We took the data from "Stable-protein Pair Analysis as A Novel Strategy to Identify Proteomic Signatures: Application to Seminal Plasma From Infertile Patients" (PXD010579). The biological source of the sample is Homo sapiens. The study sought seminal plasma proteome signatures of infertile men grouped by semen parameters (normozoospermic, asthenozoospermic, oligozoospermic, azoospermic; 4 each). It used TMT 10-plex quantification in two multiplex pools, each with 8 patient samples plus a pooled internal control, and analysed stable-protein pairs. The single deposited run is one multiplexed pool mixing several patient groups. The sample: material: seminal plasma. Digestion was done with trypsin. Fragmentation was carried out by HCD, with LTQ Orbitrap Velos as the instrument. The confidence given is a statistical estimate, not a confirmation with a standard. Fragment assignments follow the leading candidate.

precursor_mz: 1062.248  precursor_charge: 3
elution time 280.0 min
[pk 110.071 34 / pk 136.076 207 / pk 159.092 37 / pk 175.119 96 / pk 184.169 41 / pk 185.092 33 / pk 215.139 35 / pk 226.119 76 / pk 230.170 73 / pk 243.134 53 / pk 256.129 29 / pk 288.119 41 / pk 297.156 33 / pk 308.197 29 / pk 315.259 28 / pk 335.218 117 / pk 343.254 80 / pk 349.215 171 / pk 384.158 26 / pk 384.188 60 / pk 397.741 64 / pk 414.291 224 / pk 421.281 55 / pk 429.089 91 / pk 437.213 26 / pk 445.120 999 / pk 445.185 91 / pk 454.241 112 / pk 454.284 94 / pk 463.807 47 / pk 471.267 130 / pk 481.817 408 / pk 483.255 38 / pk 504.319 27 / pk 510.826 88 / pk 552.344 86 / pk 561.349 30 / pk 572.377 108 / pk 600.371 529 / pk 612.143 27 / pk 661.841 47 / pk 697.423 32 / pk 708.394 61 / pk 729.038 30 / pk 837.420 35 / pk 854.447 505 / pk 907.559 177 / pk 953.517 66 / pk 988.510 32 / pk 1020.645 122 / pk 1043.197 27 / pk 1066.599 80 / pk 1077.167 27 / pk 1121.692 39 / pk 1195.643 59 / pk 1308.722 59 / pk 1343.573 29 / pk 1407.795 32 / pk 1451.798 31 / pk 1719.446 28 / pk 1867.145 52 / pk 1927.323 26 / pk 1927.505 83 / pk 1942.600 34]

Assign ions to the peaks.
m/z 175.119: y1 +R
m/z 471.267: y5
m/z 854.447: y9
m/z 953.517: y10 +V
m/z 1066.599: y11 +L
m/z 1195.643: y12 +E
m/z 1308.722: y13 +L
m/z 1407.795: y14 +V
m/z 343.254: b1 +[+229.1629]-L
m/z 414.291: b2 +A
m/z 600.371: b3 +W
m/z 697.423: b4 +P
m/z 907.559: b6 +PL
m/z 1020.645: b7 +L
m/z 1121.692: b8 +T
m/z 1451.798: b12
m/z 454.241: y5-NH3
m/z 837.420: y9-NH3
m/z 315.259: a1
m/z 572.377: a3
m/z 185.092: internal PS
m/z 215.139: internal LT
m/z 226.119: internal QP
m/z 243.134: internal LE
m/z 256.129: internal PSA
m/z 288.119: internal TAD
m/z 297.156: internal AQP
m/z 308.197: internal PPL
m/z 384.158: internal GYY
m/z 384.188: internal PSAQ
m/z 421.281: internal PPLL
m/z 136.076: immonium Y
m/z 159.092: immonium W
m/z 230.170: cleaved tag

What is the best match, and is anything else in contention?
* [+229.1629]-LAWPPLLTADSGYYVLELVPSAQPGAAR (prob. 0.99)

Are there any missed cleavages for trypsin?
Missed sites: 0.